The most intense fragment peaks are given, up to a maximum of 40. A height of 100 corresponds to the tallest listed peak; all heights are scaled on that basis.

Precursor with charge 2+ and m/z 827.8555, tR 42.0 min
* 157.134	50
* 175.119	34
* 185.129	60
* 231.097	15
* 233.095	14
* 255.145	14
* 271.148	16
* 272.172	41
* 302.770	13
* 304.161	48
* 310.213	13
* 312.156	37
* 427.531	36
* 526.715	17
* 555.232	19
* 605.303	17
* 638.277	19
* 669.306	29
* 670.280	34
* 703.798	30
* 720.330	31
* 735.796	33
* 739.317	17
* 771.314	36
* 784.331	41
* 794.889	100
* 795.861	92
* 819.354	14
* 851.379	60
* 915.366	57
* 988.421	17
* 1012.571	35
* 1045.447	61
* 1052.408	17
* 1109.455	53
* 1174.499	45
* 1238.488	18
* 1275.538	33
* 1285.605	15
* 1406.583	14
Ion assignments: 157.134 a2 | 175.119 y1 | 185.129 b2 | 231.097 int TE | 233.095 int MT | 255.145 y2-17 | 272.172 y2 | 526.715 y8(2+) | 555.232 y9(2+) | 605.303 y5-64 | 638.277 y11-64(2+) | 669.306 y5 | 670.280 y11(2+) | 703.798 y12-64(2+) | 720.330 y6-64 | 735.796 y12(2+) | 739.317 y13-64(2+) | 771.314 y13(2+) | 784.331 y6 | 795.861 parent-64(2+) | 819.354 parent-17(2+) | 915.366 y7 | 1045.447 y9-64 | 1109.455 y9 | 1174.499 y10-64 | 1238.488 y10 | 1275.538 y11-64 | 1406.583 y12-64
Peptide: IAMTEGHMDSYM[Oxidation]PR
Chance of being right: 99%
Modifications: oxidation on M12
Elemental formula: C68H107N19O23S3
Monoisotopic mass: 1653.6949 Da
Precursor error: +0.9 ppm
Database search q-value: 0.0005
Protein: Small ribosomal subunit protein mS29 (mRpS29, Q9W253)
Taxon: Drosophila melanogaster
Residues the ladder does not order: S10-M12

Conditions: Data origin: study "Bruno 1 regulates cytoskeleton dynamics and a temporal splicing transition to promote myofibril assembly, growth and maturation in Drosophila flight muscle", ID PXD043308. The analysed material came from Drosophila melanogaster. Digestion enzyme: trypsin. Acquisition: HCD on Q Exactive HF.